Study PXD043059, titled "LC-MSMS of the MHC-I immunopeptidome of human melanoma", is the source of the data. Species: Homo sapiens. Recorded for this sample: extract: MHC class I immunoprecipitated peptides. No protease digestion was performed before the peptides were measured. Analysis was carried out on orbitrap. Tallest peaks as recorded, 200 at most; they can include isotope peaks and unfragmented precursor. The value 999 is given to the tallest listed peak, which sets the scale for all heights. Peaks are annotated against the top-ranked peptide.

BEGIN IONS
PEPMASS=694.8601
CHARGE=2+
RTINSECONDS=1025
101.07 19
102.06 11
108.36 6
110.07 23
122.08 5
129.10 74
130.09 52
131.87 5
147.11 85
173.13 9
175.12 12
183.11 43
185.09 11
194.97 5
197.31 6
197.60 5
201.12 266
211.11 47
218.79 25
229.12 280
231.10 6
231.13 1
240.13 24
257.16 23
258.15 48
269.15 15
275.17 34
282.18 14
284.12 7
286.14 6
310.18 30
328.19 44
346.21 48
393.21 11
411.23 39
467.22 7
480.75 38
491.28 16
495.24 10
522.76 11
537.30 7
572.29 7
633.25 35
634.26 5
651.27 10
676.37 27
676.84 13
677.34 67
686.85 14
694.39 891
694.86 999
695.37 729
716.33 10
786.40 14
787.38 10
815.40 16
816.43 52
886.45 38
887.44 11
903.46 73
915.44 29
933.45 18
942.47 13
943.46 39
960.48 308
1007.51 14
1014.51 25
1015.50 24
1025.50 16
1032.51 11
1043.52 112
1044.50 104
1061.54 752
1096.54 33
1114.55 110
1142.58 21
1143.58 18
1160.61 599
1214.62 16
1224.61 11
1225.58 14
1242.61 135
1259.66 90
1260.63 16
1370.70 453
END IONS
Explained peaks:
101.07  Imm-Q
102.06  a1
129.10  y1-H2O
130.09  y1-NH3
147.11  y1
201.12  a2
211.11  b2-H2O
229.12  b2
257.16  y2-H2O
258.15  y2-NH3
275.17  y2
310.18  b3-H2O
328.19  b3
346.21  y3
411.23  b4-H2O
480.75  y9++
522.76  y10-NH3++
572.29  y11-NH3++
694.86  p++
786.40  b8
816.43  y7
886.45  y8-NH3
903.46  y8
942.47  y9-H2O
943.46  y9-NH3
960.48  y9
1025.50  b10-H2O
1043.52  b10
1044.50  y10-NH3
1061.54  y10
1096.54  b11-H2O
1114.55  b11
1142.58  y11-H2O
1143.58  y11-H2O isotope
1160.61  y11
1214.62  a12
1224.61  b12-H2O
1225.58  b12-NH3
1242.61  b12
1259.66  y12
Possible sequences:
#1 EVVTGSGRQEAQK, high, 99%
PTMs: none
Calculated mass: 1387.7056 Da
Precursor mass error: +0.1 ppm
Intensity explained: 64%
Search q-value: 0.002
Source protein: Cytoplasmic FMR1-interacting protein 1 (CYFIP1, Q7L576)
Residues: 370-382